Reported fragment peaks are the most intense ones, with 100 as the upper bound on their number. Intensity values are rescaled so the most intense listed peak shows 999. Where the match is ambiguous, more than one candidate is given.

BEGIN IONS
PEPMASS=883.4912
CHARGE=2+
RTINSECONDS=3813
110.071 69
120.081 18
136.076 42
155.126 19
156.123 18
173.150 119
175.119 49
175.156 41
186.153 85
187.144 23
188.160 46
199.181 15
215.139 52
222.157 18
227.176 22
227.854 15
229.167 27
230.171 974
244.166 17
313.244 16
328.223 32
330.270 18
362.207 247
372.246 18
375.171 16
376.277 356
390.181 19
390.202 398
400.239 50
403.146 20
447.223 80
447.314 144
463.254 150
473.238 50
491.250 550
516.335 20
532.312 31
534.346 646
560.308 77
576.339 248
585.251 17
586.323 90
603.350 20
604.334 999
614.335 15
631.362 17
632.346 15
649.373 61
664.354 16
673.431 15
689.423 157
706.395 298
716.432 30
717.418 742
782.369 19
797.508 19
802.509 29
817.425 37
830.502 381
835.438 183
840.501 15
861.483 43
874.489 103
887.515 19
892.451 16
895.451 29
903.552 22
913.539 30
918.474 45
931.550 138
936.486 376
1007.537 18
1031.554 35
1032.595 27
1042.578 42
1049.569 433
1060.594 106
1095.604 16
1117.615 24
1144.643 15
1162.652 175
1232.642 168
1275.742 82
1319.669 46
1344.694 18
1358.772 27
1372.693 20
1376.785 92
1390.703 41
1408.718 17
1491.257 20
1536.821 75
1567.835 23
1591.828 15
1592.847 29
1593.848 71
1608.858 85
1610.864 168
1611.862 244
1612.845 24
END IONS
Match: [TMT6plex]-C[Carbamidomethyl]TLILTEGDSAK[TMT6plex]
Estimated confidence: very strong, 99%
Close rivals: -
Calculated monoisotopic mass: 1764.9697 Da; Mass error: -1.1 ppm; Intensity explained: 82%; Cleavages seen: 11 of 11; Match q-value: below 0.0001; Source protein: DNA topoisomerase 2 (Top2, P15348); Residues: 435-446; Protein's organism: Drosophila melanogaster; Observed mass: 1764.968 Da
Annotation: 187.144 -> TL-28 internal, 199.181 -> LI-28 internal, 215.139 -> TL internal, 227.176 -> LI internal, 230.171 -> intact tag, 328.223 -> TLI internal, 362.207 -> a1, 376.277 -> y1, 390.202 -> b1, 403.146 -> TEGD internal, 447.314 -> y2, 463.254 -> a2, 473.238 -> b2-18, 491.250 -> b2, 516.335 -> y3-18, 534.346 -> y3, 576.339 -> a3, 586.323 -> b3-18, 604.334 -> b3, 631.362 -> y4-18, 632.346 -> y4-17, 649.373 -> y4, 689.423 -> a4, 706.395 -> y5, 717.418 -> b4, 802.509 -> a5, 817.425 -> y6-18, 830.502 -> b5, 835.438 -> y6, 874.489 -> precursor-18(2+), 903.552 -> a6, 913.539 -> b6-18, 918.474 -> y7-18, 931.550 -> b6, 936.486 -> y7, 1031.554 -> y8-18, 1032.595 -> a7, 1042.578 -> b7-18, 1049.569 -> y8, 1060.594 -> b7, 1117.615 -> b8, 1144.643 -> y9-18, 1162.652 -> y9, 1232.642 -> b9, 1275.742 -> y10, 1319.669 -> b10, 1358.772 -> y11-18, 1372.693 -> b11-18, 1376.785 -> y11, 1390.703 -> b11

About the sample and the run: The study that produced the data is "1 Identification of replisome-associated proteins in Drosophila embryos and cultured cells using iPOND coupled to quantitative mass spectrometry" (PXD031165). Taxonomy: Drosophila melanogaster. Sample details: extract: iPOND streptavidin pull-down of EdU-labelled nascent chromatin; multiplexed conditions: EdU pulse and thymidine chase replicates. Proteins were cut into peptides with trypsin. Fragmentation by HCD.